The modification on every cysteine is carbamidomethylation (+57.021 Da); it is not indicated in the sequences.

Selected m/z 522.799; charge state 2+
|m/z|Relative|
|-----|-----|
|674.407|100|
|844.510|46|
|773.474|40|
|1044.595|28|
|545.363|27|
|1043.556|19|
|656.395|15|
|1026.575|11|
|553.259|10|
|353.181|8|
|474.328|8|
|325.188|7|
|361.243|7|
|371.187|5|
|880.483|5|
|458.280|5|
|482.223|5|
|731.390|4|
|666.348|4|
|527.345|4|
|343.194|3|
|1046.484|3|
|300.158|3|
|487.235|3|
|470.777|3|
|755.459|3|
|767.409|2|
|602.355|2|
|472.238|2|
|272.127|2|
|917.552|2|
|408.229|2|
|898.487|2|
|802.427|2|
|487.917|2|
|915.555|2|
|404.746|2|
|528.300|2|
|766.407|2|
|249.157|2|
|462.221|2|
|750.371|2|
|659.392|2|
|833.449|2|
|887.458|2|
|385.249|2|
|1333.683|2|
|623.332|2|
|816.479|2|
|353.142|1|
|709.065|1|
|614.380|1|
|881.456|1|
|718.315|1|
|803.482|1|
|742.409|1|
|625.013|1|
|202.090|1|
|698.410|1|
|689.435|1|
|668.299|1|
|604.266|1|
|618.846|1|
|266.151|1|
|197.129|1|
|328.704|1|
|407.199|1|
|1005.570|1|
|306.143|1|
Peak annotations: y5 (674.407); y7 (844.510); y6 (773.474); precursor (1044.595); y4 (545.363); y5-H2O (656.395); b6-H2O (553.259); b4-H2O (353.181); y3 (474.328); y2 (361.243); b4 (371.187); b8-H2O (880.483); y8 2+ (458.280); b5-H2O (482.223); b7-H2O (666.348); y6-H2O (755.459); b3 (272.127); b8 (898.487); y8 (915.555); internal-EALK[+86.0368] (528.300); b8-NH3 (881.456); y5-H2O 2+ (328.704)
ID: EAAVEALK[+86.0368]K
ID confidence: 0.90
Runners-up: -
Elemental formula: C46H81N11O16 | Calculated mass: 1043.5863 Da | Share of listed intensity explained: 73% | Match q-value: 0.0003 | Source protein: NAD(P)H dehydrogenase [quinone] 1 (Nqo1, Q64669) | Protein positions: 24-32 | Organism: Mus musculus | Order not shown by the fragments: none

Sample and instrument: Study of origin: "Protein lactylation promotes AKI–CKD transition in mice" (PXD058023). The origin of the sample is Mus musculus. Sample details: material: kidney. The proteins were cleaved with trypsin. Mass spectrometer used: timsTOF Pro. Fragments with a clear isotope pattern were recalculated as singly charged ions.